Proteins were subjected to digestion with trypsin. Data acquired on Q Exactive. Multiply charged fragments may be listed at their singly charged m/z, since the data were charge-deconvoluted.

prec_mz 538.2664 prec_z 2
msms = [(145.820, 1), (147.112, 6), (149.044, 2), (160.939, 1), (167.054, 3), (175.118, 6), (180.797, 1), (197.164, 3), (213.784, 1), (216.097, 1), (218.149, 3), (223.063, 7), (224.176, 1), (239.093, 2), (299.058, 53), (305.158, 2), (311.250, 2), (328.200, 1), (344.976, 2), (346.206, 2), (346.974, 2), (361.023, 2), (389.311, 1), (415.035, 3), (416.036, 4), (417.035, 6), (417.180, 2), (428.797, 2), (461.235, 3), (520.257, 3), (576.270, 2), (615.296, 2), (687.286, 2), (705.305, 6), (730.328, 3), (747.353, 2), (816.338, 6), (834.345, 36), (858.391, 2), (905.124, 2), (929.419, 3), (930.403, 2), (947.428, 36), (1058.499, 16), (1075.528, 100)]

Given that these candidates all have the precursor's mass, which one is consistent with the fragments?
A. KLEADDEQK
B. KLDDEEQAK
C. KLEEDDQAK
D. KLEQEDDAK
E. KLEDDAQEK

Option C: KLEEDDQAK.

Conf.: 99%
Peak identities: 1075.53 is precursor | 834.35 is y7 | 947.43 is y8 | 705.31 is y6 | 147.11 is y1 | 816.34 is y7-H2O | 730.33 is b6 | 461.24 is y4 | 218.15 is y2 | 929.42 is b8 | 858.39 is b7 | 930.40 is y8-NH3 | 346.21 is y3 | 576.27 is y5 | 687.29 is y6-H2O | 615.30 is b5 | 328.20 is y3-H2O | 224.18 is b2-H2O